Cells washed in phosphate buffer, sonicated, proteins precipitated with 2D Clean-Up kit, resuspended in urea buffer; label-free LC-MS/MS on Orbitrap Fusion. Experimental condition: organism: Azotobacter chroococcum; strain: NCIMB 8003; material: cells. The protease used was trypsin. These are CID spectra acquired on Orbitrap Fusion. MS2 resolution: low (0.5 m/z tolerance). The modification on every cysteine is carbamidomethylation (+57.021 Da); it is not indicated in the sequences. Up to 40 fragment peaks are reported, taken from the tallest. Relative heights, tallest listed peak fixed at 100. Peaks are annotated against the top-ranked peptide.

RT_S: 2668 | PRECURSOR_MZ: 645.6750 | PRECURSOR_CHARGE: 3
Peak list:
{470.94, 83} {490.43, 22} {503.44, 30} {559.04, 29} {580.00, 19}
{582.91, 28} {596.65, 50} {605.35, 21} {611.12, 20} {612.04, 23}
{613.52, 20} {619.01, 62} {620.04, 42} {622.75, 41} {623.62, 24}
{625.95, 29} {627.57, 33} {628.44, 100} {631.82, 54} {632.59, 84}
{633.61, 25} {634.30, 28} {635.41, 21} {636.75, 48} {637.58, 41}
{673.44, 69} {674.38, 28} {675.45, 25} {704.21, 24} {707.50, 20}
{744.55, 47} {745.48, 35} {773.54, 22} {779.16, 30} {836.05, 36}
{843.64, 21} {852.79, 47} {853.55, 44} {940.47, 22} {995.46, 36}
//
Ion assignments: 503.44 = y4, 673.44 = y6 +GL, 744.55 = y7 +A, 843.64 = y8 +V, 940.47 = y9 +P, 470.94 = y9(2+), 995.46 = b10, 596.65 = b12(2+) +PV, 631.82 = b13(2+) +A, 773.54 = b16(2+) +GLI, 674.38 = y6 isotope
Candidate: TESEPHATAAPVAGLINEK
ID confidence: 99%
Other contenders: none
Calculated mass: 1933.9745 Da
Precursor error: +14.8 ppm
Matched intensity: 31%
Bonds covered: 6 of 18